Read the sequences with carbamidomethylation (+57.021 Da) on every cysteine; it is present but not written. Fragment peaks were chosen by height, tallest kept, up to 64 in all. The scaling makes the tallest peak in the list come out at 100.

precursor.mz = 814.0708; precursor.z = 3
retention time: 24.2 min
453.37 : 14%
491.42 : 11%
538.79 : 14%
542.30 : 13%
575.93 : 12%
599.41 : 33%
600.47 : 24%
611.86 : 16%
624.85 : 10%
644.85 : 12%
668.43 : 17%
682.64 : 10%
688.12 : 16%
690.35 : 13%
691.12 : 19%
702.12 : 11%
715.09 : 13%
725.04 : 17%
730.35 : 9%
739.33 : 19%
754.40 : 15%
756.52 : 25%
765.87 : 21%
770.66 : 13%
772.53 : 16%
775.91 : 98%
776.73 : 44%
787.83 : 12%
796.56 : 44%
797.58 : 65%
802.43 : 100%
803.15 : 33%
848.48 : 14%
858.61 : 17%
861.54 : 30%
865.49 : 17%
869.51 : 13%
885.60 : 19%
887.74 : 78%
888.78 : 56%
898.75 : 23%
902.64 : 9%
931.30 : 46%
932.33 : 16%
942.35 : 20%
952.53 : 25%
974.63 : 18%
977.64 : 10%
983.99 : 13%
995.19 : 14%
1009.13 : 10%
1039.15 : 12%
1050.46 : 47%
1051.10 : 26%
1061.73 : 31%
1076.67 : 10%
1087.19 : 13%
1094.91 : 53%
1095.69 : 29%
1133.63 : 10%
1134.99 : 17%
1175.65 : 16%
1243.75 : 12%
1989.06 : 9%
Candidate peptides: {"DHAESKGPESDLLSLDSNKIER": 0.90}
Theoretical neutral mass: 2439.1878 Da | Share of listed intensity explained: 23% | Cleavages seen: 11 of 21 | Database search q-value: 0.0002 | From protein: Interphotoreceptor matrix proteoglycan 1 (Impg1, Q9ET62) | Location: 317-338 | Residues the ladder does not order: A3-E4, S5-K6, P8-S10, D16-E21
Ions assigned:
453.37 : 14% b4
491.42 : 11% unknown
538.79 : 14% unknown
542.30 : 13% unknown
575.93 : 12% unknown
599.41 : 33% unknown
600.47 : 24% unknown
611.86 : 16% unknown
624.85 : 10% b12-H2O^2
644.85 : 12% y11^2
668.43 : 17% b6
682.64 : 10% unknown
688.12 : 16% unknown
690.35 : 13% b13^2
691.12 : 19% unknown
702.12 : 11% y12^2
715.09 : 13% unknown
725.04 : 17% unknown
730.35 : 9% y20^3
739.33 : 19% unknown
754.40 : 15% unknown
756.52 : 25% unknown
765.87 : 21% unknown
770.66 : 13% unknown
772.53 : 16% unknown
775.91 : 98% y21^3
776.73 : 44% unknown
787.83 : 12% unknown
796.56 : 44% unknown
797.58 : 65% unknown
802.43 : 100% unknown
803.15 : 33% unknown
848.48 : 14% unknown
858.61 : 17% y15^2
861.54 : 30% y7
865.49 : 17% unknown
869.51 : 13% unknown
885.60 : 19% unknown
887.74 : 78% unknown
888.78 : 56% unknown
898.75 : 23% unknown
902.64 : 9% unknown
931.30 : 46% unknown
932.33 : 16% unknown
942.35 : 20% unknown
952.53 : 25% unknown
974.63 : 18% y8
977.64 : 10% unknown
983.99 : 13% unknown
995.19 : 14% unknown
1009.13 : 10% unknown
1039.15 : 12% unknown
1050.46 : 47% unknown
1051.10 : 26% unknown
1061.73 : 31% y9
1076.67 : 10% unknown
1087.19 : 13% unknown
1094.91 : 53% y20^2
1095.69 : 29% unknown
1133.63 : 10% b21^2
1134.99 : 17% unknown
1175.65 : 16% unknown
1243.75 : 12% unknown
1989.06 : 9% unknown

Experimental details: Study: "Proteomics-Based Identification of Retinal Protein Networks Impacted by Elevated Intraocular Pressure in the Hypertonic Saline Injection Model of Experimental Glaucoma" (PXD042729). The sample material stems from Rattus norvegicus. Sample conditions: strain: Brown Norway; material: retina. Proteins were digested with trypsin. MS used: LTQ Orbitrap Velos. Fragment tolerance: 0.5 m/z.